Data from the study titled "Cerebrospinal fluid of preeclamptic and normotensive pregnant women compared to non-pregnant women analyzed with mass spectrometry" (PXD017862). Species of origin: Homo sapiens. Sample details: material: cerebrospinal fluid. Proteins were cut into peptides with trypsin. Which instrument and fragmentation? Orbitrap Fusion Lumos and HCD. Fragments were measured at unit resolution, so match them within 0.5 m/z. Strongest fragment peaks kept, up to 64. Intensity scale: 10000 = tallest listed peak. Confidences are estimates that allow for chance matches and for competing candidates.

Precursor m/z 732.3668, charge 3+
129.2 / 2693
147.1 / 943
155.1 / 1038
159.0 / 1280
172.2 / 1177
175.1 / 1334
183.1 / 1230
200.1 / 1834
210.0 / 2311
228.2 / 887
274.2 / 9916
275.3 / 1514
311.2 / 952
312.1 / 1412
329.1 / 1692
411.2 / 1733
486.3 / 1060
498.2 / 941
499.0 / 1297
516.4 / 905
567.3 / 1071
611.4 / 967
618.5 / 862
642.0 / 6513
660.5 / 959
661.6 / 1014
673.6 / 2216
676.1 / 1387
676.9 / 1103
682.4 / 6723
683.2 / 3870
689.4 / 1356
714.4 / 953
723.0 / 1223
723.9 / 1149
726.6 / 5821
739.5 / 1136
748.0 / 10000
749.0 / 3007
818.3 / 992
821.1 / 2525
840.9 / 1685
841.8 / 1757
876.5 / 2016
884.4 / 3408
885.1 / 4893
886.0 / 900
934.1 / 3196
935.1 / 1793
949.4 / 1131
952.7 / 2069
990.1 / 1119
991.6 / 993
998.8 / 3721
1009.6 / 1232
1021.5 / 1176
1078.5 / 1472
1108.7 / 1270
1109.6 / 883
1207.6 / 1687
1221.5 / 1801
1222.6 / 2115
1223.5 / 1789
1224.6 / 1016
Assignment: QAEVSSVPDHLTSCVRPDVR
Confidence in the match: very strong
PTMs: none
Elemental formula: C91H151N29O32S
Precursor mass error: -0.7 ppm
Bonds covered: 9 of 19
Precursor neutral mass: 2194.079 Da
Annotated peaks:
ion	m/z
a2	172.2
y1	175.1
b2-17	183.1
b2	200.1
y2	274.2
b3-18	311.2
b3-17	312.1
b3	329.1
b4-17	411.2
y4	486.3
b5-17	498.2
y13^3	499.0
y11^2	642.0
parent-18^3	726.6
y13^2	748.0
y15^2	840.9
y16^2	884.4
y17^2	934.1
y18^2	998.8